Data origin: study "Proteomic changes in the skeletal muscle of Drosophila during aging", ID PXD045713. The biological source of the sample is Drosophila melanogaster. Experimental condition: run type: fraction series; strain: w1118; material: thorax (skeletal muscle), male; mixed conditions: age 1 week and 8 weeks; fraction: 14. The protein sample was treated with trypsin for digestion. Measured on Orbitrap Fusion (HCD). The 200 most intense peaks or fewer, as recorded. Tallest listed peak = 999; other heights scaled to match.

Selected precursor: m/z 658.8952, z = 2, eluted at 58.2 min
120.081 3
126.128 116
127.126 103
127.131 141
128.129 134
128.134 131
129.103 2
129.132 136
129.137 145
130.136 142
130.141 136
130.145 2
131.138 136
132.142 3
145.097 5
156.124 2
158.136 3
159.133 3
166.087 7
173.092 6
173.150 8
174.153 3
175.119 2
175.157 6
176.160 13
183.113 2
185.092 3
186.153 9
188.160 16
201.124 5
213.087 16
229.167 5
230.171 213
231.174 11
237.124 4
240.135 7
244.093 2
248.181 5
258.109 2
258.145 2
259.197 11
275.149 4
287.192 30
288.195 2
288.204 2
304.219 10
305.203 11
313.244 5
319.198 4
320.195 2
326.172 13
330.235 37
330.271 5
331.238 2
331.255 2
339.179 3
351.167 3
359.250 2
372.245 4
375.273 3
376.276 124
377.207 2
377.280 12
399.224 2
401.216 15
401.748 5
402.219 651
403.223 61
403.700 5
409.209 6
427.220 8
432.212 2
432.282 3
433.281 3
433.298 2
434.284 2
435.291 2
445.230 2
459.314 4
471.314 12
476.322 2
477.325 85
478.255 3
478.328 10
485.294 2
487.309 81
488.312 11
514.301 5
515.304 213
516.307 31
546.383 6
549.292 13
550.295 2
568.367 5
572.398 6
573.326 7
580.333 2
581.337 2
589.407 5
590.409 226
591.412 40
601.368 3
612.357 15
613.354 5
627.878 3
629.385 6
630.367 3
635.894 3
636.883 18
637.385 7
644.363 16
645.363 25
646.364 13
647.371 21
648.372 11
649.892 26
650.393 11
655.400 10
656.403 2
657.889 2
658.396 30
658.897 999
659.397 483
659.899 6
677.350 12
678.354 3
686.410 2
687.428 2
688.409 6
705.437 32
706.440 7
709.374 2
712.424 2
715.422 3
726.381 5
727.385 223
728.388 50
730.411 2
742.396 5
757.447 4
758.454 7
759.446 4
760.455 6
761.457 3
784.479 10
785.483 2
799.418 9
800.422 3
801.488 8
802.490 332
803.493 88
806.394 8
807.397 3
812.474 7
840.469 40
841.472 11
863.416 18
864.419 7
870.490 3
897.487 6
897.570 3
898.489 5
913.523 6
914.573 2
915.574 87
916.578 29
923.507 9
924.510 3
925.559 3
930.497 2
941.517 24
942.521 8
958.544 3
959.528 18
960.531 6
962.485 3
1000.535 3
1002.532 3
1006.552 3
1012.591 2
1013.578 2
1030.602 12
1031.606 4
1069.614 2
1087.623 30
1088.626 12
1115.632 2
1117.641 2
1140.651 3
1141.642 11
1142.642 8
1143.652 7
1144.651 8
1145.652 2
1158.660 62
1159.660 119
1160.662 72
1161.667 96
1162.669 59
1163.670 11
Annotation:
126.13 → reporter
127.13 → reporter
127.13 → reporter
128.13 → reporter
128.13 → reporter
129.13 → reporter
129.14 → reporter
130.14 → reporter
130.14 → reporter
130.15 → reporter
131.14 → reporter
132.14 → reporter isotope
185.09 → internal PD-CO
213.09 → internal PD
230.17 → whole tag
231.17 → whole tag isotope
259.20 → a(1)
287.19 → b(1)
288.20 → b(1) isotope
326.17 → internal DIP
359.25 → y(1)-NH3
376.28 → y(1)
377.28 → y(1) isotope
401.75 → y(5)^2
402.22 → b(2)
403.22 → b(2) isotope
427.22 → internal PDLT
459.31 → y(2)-H2O
477.33 → y(2)
478.33 → y(2) isotope
487.31 → a(3)
488.31 → a(3) isotope
515.30 → b(3)
516.31 → b(3) isotope
572.40 → y(3)-H2O
590.41 → y(3)
591.41 → y(3) isotope
612.36 → b(4)
649.89 → precursor-H2O^2
650.39 → precursor-H2O^2 isotope
658.90 → precursor^2
659.40 → precursor^2 isotope
659.90 → precursor^2 2nd isotope
687.43 → y(4)-H2O
688.41 → y(4)-NH3
705.44 → y(4)
706.44 → y(4) isotope
709.37 → b(5)-H2O
727.39 → b(5)
728.39 → b(5) isotope
784.48 → y(5)-H2O
785.48 → y(5)-H2O isotope
802.49 → y(5)
803.49 → y(5) isotope
812.47 → a(6)
840.47 → b(6)
841.47 → b(6) isotope
897.57 → y(6)-H2O
913.52 → a(7)
915.57 → y(6)
916.58 → y(6) isotope
923.51 → b(7)-H2O
924.51 → b(7)-H2O isotope
941.52 → b(7)
942.52 → b(7) isotope
1012.59 → y(7)-H2O
1013.58 → y(7)-NH3
1030.60 → y(7)
1031.61 → y(7) isotope
First choice: [+229.1629]-GDIPDLTK[+229.1629]
Assignment confidence: high
Modifications: a TMT 6/10/11-plex tag on the N-terminus and a TMT 6/10/11-plex tag on K8; Calculated mass: 1315.7753 Da; Mass error: +0.4 ppm; Explained intensity: 83%; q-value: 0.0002; Observed mass: 1315.776 Da; Stretches of unproven order: none